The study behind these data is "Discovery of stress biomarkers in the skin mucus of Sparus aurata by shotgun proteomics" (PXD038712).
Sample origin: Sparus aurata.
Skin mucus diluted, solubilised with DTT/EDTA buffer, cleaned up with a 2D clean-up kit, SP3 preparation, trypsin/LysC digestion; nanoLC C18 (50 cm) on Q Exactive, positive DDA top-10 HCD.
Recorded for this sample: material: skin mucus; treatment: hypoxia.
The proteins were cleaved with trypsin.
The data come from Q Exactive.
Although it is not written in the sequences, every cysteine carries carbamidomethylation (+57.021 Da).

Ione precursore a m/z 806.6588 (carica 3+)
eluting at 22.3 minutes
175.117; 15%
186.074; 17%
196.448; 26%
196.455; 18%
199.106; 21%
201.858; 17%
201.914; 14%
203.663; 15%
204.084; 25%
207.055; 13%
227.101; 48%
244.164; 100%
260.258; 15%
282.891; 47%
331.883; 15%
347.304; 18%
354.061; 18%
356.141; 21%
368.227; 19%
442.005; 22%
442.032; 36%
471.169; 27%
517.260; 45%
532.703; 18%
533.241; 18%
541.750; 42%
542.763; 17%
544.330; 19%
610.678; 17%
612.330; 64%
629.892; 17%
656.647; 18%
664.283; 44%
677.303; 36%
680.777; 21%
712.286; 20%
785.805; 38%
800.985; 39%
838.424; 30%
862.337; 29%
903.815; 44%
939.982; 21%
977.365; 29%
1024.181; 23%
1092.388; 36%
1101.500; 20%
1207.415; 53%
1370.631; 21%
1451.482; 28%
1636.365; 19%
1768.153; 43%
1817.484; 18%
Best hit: KKEPEPEEDEDDDDDDGSEPK
Certainty: firm
Modifications: none
Formula: C96H144N24O49
Theoretical neutral mass: 2416.9514 Da
Precursor error: +1.3 ppm
Intensity explained: 46%
Cleavages seen: 10 of 20
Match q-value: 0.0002
From protein: Chromodomain helicase DNA binding protein 4a (CHD4, A0A671WNP1)
Location: 125-145
Protein's organism: Sparus aurata
Measured neutral mass: 2416.955 Da
Stretches of unproven order: K1-E5, P6-E7, G17-E19, P20-K21
Explained peaks:
175.117; 15% "unknown"
186.074; 17% "unknown"
196.448; 26% "unknown"
196.455; 18% "unknown"
199.106; 21% "int EP-CO"
201.858; 17% "unknown"
201.914; 14% "unknown"
203.663; 15% "unknown"
204.084; 25% "unknown"
207.055; 13% "unknown"
227.101; 48% "int EP"
244.164; 100% "y(2)"
260.258; 15% "unknown"
282.891; 47% "unknown"
331.883; 15% "unknown"
347.304; 18% "unknown"
354.061; 18% "unknown"
356.141; 21% "int EPE"
368.227; 19% "b(3)-H2O"
442.005; 22% "unknown"
442.032; 36% "unknown"
471.169; 27% "int PEED"
517.260; 45% "y(5)"
532.703; 18% "unknown"
533.241; 18% "b(9)-NH3^2"
541.750; 42% "b(9)^2"
542.763; 17% "unknown"
544.330; 19% "unknown"
610.678; 17% "unknown"
612.330; 64% "b(5)"
629.892; 17% "unknown"
656.647; 18% "unknown"
664.283; 44% "unknown"
677.303; 36% "unknown"
680.777; 21% "unknown"
712.286; 20% "b(12)-H2O^2"
785.805; 38% "unknown"
800.985; 39% "unknown"
838.424; 30% "b(7)"
862.337; 29% "y(8)"
903.815; 44% "y(16)^2"
939.982; 21% "unknown"
977.365; 29% "y(9)"
1024.181; 23% "unknown"
1092.388; 36% "y(10)"
1101.500; 20% "unknown"
1207.415; 53% "y(11)"
1370.631; 21% "unknown"
1451.482; 28% "y(13)"
1636.365; 19% "unknown"
1768.153; 43% "unknown"
1817.484; 18% "unknown"